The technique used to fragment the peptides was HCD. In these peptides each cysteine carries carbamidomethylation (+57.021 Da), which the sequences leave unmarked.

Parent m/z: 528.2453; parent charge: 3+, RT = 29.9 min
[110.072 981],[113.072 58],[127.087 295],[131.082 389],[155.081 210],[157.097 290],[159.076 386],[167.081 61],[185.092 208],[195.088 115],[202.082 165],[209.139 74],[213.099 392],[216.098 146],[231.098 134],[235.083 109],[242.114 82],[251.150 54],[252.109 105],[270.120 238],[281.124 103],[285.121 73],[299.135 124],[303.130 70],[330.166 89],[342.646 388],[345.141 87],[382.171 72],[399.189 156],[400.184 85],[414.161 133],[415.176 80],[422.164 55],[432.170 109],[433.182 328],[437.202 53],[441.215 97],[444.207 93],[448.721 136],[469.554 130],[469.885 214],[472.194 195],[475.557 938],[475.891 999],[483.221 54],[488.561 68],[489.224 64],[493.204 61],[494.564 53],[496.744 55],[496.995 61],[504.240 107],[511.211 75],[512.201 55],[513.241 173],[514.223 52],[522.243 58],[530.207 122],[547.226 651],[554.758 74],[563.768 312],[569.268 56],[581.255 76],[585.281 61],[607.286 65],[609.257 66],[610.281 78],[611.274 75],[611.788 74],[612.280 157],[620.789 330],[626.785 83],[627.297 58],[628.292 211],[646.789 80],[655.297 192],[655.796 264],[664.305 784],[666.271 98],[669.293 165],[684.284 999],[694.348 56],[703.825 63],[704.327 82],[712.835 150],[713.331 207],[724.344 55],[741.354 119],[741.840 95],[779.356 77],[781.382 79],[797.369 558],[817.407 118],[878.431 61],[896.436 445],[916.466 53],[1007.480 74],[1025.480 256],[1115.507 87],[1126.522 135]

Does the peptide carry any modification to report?
None to report.

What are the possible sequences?
TGPSNTEVIHNYGHG
Match confidence: 0.99

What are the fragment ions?
imm(H) at 110.07; internal GP-CO at 127.09; a(2) at 131.08; internal GP at 155.08; internal PS-CO at 157.10; b(2) at 159.08; internal PS-H2O at 167.08; internal PS at 185.09; y(2)-H2O at 195.09; internal SN at 202.08; y(2) at 213.10; internal NT at 216.10; internal TE at 231.10; internal GPS at 242.11; internal IH at 251.15; y(3)-H2O at 252.11; y(3) at 270.12; internal PSN-H2O at 281.12; internal SNT-H2O at 285.12; internal PSN at 299.14; internal SNT at 303.13; internal TEV at 330.17; y(6)²⁺ at 342.65; internal NTE at 345.14; y(7)²⁺ at 399.19; internal PSNT at 400.18; y(4)-H2O at 415.18; internal SNTE at 432.17; y(4) at 433.18; internal NTEV at 444.21; y(8)²⁺ at 448.72; internal HNYG at 472.19; y(13)³⁺ at 475.56; y(13)³⁺ 13C at 475.89; y(14)³⁺ at 494.56; y(9)-H2O²⁺ at 504.24; y(9)²⁺ at 513.24; precursor-H2O³⁺ at 522.24; y(5) at 547.23; y(10)-H2O²⁺ at 554.76; y(10)²⁺ at 563.77; y(11)-H2O²⁺ at 611.79; y(11)-NH3²⁺ at 612.28; y(11)²⁺ at 620.79; internal PSNTEV at 628.29; y(12)-H2O²⁺ at 655.30; y(12)-NH3²⁺ at 655.80; y(12)²⁺ at 664.31; y(6) at 684.28; y(13)-H2O²⁺ at 703.83; y(13)-H2O²⁺ 13C at 704.33; y(13)²⁺ at 712.84; y(13)²⁺ 13C at 713.33; y(7) at 797.37; y(8) at 896.44; y(9) at 1025.48; y(10) at 1126.52